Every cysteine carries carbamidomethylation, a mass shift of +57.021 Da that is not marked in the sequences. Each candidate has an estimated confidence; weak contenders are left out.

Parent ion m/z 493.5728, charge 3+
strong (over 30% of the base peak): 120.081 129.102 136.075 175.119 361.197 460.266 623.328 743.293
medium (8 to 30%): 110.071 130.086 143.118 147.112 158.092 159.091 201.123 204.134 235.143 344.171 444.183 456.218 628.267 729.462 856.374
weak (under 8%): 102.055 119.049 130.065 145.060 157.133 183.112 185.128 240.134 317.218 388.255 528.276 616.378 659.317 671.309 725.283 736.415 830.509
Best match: DGDRPSDIYVWR
ID confidence: 99%
Could also be: nothing close
Calculated mass: 1477.6950 Da
Bonds covered: 7 of 11
Source protein: Plastid lipid-associated protein/fibrillin conserved domain-containing protein (PTTT1_LOCUS7408, A0A8J9RZW3)
Position in protein: 282-293
Protein's organism: Phaeodactylum tricornutum
Precursor neutral mass: 1477.697 Da
Identified fragments: 136.075 -> imm(Y); 145.060 -> a2+; 158.092 -> y1-NH3+; 159.091 -> imm(W); 175.119 -> y1+; 344.171 -> y2-NH3+; 361.197 -> y2+; 444.183 -> b4+; 456.218 -> internal DRPS; 460.266 -> y3+; 623.328 -> y4+; 628.267 -> b6+; 725.283 -> b7-H2O+; 736.415 -> y5+; 743.293 -> b7+; 856.374 -> b8+

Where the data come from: The sample analysed here came from Phaeodactylum tricornutum. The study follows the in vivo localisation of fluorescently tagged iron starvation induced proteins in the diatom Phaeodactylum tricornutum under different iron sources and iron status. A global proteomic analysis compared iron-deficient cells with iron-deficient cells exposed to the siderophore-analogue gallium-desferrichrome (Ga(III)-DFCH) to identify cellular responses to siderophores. Sample details: material: cells. Proteolysis: trypsin. Which instrument? Q Exactive Plus.